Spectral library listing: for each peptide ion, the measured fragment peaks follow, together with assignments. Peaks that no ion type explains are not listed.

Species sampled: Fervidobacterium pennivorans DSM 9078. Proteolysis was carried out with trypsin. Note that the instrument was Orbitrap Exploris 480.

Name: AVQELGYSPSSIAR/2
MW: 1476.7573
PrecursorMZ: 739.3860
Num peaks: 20
136.076 95 immonium Y
143.118 178 a2
171.113 160 b2
175.119 131 y1
228.136 32 internal VQ
246.158 42 y2
258.110 239 internal QE
299.171 190 b3
371.191 94 internal QEL
411.189 46 b4-17
428.214 215 b4
630.355 240 y6
645.328 74 y12-18^2+
717.387 324 y7
880.448 214 y8
937.473 999 y9
1050.558 339 y10
1161.607 39 y11-18
1179.618 234 y11
1307.662 66 y12
Estimated probability: 0.99

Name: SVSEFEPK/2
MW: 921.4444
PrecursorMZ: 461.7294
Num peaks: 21
120.081 137 immonium F
129.102 97 y1-18
130.086 23 y1-17
147.113 54 y1
159.113 999 a2
187.108 153 b2
189.087 29 internal SE-28
217.082 90 internal SE
226.155 65 y2-18
244.166 463 y2
249.124 14 internal EF-28
277.118 66 internal EF
355.198 71 y3-18
364.149 56 internal SEF
373.208 18 y3
452.720 28 parent-18^2+
453.215 15 parent-17^2+
493.191 12 internal SEFE
520.277 64 y4
649.318 22 y5
736.351 315 y6
Estimated probability: 0.99

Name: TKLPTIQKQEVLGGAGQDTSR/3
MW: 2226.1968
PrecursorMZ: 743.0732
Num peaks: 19
175.119 310 y1
212.139 207 b2-18
230.150 807 b2
270.181 261 internal VLG
325.223 292 b3-18
343.234 594 b3
363.199 195 y3
663.299 201 y6
734.335 214 y7
791.360 257 y8
848.384 999 y9
934.485 208 y18-17^2+
942.993 585 y18^2+
961.471 615 y10
999.539 149 y19^2+
1060.524 196 y11
1189.575 207 y12
1317.625 235 y13
1445.736 124 y14
Estimated probability: 0.99

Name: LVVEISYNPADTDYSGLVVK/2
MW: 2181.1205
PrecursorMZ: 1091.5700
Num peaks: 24
129.102 94 y1-18
136.076 96 immonium Y
147.113 79 y1
185.164 245 a2
201.124 90 internal IS
213.160 587 b2
229.118 302 internal VE
243.134 77 internal EI
312.228 281 b3
328.189 99 internal VVE
342.202 201 internal VEI
413.278 123 a4
441.270 521 b4
515.361 92 y5
602.390 116 y6
765.449 164 y7
981.527 171 y9
1096.544 112 y10
1167.589 101 y11
1264.642 999 y12
1378.689 331 y13
1541.747 195 y14
1628.788 354 y15
1741.860 88 y16
Estimated probability: 0.99

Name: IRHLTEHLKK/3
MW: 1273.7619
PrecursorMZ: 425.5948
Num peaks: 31
129.102 999 y1-18
130.086 332 y1-17
147.113 339 y1
204.129 90 b3^2+
223.157 86 internal HL-28
242.186 107 internal LK
251.150 114 internal HL
253.166 146 b2-17
257.197 63 y2-18
263.180 72 y4^2+
267.109 80 internal EH
270.192 149 b2
275.210 118 y2
302.191 100 b5-18^2+
311.194 84 b5^2+
368.157 96 internal TEH
380.194 71 internal EHL
388.291 87 y3
390.226 62 b3-17
407.252 472 b3
419.591 152 parent-18^3+
419.924 200 parent-17^3+
435.243 72 b7-18^2+
444.246 329 b7^2+
481.241 70 internal HLTE
520.336 115 b4
525.352 106 y4
654.395 72 y5
750.427 373 b6
755.441 129 y6
887.487 194 b7
Estimated probability: 0.99

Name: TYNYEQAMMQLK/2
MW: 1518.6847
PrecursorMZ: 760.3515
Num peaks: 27
129.103 259 y1-18
130.087 79 y1-17
136.076 303 immonium Y
147.113 163 y1
237.124 999 a2
250.119 170 internal YN-28
260.107 61 internal MQ
260.198 93 y2
265.119 292 b2
278.114 157 internal YN
370.248 44 y3-18
371.231 63 y3-17
379.162 137 b3
388.256 87 y3
391.148 39 internal MMQ
407.156 43 internal NYE
462.184 37 internal QAMM
519.298 139 y4
650.338 121 y5
721.377 185 y6
832.409 115 y7-17
849.435 150 y7
960.464 46 y8-18
978.476 240 y8
1141.540 154 y9
1238.559 58 y10-17
1255.586 192 y10
Estimated probability: 0.99